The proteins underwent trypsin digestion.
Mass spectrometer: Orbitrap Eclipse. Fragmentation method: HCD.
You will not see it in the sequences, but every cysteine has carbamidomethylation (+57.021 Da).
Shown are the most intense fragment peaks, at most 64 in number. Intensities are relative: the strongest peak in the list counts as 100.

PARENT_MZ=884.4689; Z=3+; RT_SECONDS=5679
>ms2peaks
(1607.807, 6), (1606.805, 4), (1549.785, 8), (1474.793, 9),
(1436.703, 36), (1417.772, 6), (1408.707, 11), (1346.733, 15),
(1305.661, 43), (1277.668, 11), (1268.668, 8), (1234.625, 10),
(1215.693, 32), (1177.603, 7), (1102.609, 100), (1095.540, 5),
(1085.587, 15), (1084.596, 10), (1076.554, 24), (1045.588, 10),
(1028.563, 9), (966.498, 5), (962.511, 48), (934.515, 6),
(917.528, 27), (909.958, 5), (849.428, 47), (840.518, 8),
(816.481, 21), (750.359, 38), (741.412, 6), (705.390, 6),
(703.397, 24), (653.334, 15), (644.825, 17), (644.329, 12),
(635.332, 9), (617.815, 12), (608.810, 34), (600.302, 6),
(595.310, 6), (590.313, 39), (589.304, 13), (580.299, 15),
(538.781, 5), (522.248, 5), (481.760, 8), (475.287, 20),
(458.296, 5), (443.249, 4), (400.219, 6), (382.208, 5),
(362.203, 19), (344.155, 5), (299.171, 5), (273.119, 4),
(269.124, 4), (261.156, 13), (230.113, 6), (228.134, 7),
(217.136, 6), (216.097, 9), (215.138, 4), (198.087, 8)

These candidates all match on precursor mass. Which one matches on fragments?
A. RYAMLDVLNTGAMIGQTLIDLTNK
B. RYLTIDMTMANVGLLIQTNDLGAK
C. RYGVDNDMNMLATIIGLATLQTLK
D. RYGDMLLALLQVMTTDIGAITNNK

A
Match counts for b and y ions: 30 for A, 0 for B, 0 for C and 2 for D.

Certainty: very strong, 99%
Peak annotations:
y2 261.156
y3 362.203
y4 475.287
y5 590.313
y6 703.397
y7 816.481
y8 917.528
y9 1045.588
y10 1102.609
y11 1215.693
y12 1346.733
y13 1417.772
y14 1474.793
b4 522.248
b5 635.332
b6 750.359
b7 849.428
b8 962.511
b8²⁺ 481.760
b9 1076.554
b9²⁺ 538.781
b10 1177.603
b10²⁺ 589.304
b11 1234.625
b11²⁺ 617.815
b12 1305.661
b12²⁺ 653.334
b13 1436.703
b14 1549.785
b15 1606.805
y9-NH3 1028.563
y10-H2O 1084.596
y10-NH3 1085.587
b10-H2O²⁺ 580.299
b11-H2O²⁺ 608.810
b12-H2O²⁺ 644.329
b12-NH3²⁺ 644.825
a8 934.515
a12 1277.668
a13 1408.707
NT-H2O internal 198.087
TL internal 215.138
NT internal 216.097
LN internal 228.134
QT internal 230.113
NTG internal 273.119
IGQ internal 299.171
NTGA internal 344.155
IGQT internal 400.219
TLID internal 443.249
b15 iso1 1607.807